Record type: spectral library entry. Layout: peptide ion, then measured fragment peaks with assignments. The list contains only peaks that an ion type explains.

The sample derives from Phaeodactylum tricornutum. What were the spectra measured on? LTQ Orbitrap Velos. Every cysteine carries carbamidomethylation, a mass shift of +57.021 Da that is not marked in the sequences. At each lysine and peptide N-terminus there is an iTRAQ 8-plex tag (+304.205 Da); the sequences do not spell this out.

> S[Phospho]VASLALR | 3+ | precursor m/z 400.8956
112.086: 4 imm R-17
158.092: 5 y1-17
175.118: 18 y1
271.175: 2 y2-17
288.203: 5 y2
359.238: 13 y3
368.236: 100 precursor-98^3+
394.890: 2 precursor-18^3+
472.324: 8 y4
541.344: 12 y5-18
559.355: 4 y5
815.503: 2 b6-98
ID confidence: very likely